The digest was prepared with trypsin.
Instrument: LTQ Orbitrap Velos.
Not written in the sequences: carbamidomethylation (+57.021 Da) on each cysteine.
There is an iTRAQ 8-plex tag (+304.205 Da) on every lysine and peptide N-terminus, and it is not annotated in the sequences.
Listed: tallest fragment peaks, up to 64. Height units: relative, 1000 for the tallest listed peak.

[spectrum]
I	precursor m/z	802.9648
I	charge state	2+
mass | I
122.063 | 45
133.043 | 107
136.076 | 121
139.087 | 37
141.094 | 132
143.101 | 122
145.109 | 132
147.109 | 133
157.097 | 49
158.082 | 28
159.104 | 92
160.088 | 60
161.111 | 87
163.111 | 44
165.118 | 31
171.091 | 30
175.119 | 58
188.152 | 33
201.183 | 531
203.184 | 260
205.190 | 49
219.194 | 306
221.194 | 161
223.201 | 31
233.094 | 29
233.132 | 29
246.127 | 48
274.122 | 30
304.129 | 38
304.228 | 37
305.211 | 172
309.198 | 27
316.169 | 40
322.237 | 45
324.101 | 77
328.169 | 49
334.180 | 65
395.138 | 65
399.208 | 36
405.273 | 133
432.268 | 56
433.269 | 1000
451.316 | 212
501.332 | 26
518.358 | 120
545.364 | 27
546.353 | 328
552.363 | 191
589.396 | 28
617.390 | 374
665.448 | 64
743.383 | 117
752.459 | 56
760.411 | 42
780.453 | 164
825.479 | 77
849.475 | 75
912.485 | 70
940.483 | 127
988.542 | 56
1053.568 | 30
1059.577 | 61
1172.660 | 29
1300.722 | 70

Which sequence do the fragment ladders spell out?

For the precursor at m/z 802.9648 in charge state 2+, the neutral mass is 1603.915 Da.

With water plus a proton (19.018) as the starting point, the y ladder from the C-terminus reads:
y1 451.316: +432.298 = K(+304.21)
y2 552.363: +101.047 = T
y3 665.448: +113.085 = L/I
y4 825.479: +160.031 = C(+57.02)
y5 988.542: +163.063 = Y
y6 1059.577: +71.035 = A
y7 1172.660: +113.083 = L/I
Step from the final y ion to the whole peptide (MH+): 432.26 = Q with the terminal +304.21

In the b series, reading runs from the N-terminus and begins at a proton (1.007):
b1 433.269: +432.262 = Q with the terminal +304.21
b2 546.353: +113.084 = L/I
b3 617.390: +71.037 = A
b4 780.453: +163.063 = Y
b5 940.483: +160.030 = C(+57.02)
b6 1053.568: +113.085 = L/I
What is left from the last b ion to MH+ less water: 533.34 = tentatively K(+304.21) + T, order unknown

QIAYCITK matches; calculated mass 1603.922 Da. Telling L from I takes more than these masses.

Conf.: 99%
Explained peaks:
133.043,C(cam) immonium
136.076,Y immonium
246.127,int(CI-CO)
274.122,int(CI)
305.211,whole tag
324.101,int(YC)
395.138,int(AYC)
405.273,a1
433.269,b1
451.316,y1
518.358,a2
546.353,b2
552.363,y2
589.396,a3
617.390,b3
665.448,y3
752.459,a4
780.453,b4
825.479,y4
912.485,a5
940.483,b5
988.542,y5
1053.568,b6
1059.577,y6
1172.660,y7